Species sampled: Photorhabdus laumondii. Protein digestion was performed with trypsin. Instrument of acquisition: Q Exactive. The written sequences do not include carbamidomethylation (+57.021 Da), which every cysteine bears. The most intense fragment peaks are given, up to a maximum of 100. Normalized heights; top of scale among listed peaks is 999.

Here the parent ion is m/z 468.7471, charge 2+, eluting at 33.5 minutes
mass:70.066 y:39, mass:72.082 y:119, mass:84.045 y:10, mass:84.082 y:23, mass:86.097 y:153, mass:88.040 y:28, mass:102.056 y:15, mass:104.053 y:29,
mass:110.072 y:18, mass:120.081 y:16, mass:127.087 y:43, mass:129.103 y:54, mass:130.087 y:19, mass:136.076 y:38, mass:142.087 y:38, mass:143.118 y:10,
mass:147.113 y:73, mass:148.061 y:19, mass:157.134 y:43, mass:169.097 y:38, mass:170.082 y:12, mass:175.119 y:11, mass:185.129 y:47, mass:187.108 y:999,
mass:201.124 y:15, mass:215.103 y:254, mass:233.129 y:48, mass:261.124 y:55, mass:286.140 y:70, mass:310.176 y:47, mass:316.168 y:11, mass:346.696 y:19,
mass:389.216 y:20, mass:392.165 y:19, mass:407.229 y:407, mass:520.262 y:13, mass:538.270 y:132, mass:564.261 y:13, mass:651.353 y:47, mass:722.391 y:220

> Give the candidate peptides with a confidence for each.
  DVAIMPYK	firm

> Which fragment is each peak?
70.07: immonium P, 72.08: immonium V, 84.08: immonium K-NH3, 86.10: immonium L/I, 88.04: a1, 104.05: immonium M, 129.10: y1-H2O, 130.09: y1-NH3, 136.08: immonium Y, 147.11: y1, 157.13: internal AI-CO, 185.13: internal AI, 187.11: a2, 215.10: b2, 261.12: y4-NH3++, 286.14: b3, 310.18: y2, 316.17: internal AIM, 389.22: y3-H2O, 392.17: internal MPY, 407.23: y3, 520.26: y4-H2O, 538.27: y4, 651.35: y5, 722.39: y6

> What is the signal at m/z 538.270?
Identity of m/z 538.270: y4 - the last 4 residues (MPYK), charge 1+.

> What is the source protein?
Chaperone protein DnaK (dnaK, Q7N8Y4), residues 85 to 92.

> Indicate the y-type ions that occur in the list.
y1, y2, y3, y4, y5 and y6.

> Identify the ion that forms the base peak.
The peak at m/z 187.108 is a2: the first 2 residues (DV), charge 1+, minus CO.